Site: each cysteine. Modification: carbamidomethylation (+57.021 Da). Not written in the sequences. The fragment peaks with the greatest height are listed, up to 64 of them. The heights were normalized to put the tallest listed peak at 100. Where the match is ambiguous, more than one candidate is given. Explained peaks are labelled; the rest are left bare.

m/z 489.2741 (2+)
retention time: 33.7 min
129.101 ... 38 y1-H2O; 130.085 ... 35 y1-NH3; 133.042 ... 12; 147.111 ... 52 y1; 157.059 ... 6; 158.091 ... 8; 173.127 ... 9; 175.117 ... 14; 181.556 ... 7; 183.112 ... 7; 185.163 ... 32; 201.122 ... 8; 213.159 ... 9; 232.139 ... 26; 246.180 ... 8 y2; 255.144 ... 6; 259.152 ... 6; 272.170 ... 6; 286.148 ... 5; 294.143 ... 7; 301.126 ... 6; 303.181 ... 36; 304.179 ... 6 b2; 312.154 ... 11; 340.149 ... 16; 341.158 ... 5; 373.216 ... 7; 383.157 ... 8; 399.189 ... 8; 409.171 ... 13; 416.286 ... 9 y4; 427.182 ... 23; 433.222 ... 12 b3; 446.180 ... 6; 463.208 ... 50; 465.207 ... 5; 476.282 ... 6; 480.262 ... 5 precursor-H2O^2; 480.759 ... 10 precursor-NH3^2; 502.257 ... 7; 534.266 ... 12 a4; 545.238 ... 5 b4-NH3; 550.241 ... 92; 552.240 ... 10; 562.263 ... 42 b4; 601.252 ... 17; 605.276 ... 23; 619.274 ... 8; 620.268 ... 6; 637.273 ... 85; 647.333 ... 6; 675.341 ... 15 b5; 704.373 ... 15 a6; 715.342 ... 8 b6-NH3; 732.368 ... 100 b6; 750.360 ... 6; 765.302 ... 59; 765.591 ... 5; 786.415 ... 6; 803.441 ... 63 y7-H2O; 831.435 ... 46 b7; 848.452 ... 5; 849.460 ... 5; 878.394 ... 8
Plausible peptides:
1) RFEELGVK [99%]
Formula: C44H72N12O13 | Precursor mass error: -0.5 ppm | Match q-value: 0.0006 | Source protein: Lactoylglutathione lyase (GLO1, Q04760) | Precursor neutral mass: 976.534 Da

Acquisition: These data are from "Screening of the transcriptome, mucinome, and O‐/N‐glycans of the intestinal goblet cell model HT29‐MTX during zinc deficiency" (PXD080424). The specimen is from Homo sapiens. Proteins were subjected to digestion with trypsin. Fragment spectra were generated by HCD and measured on Orbitrap Eclipse.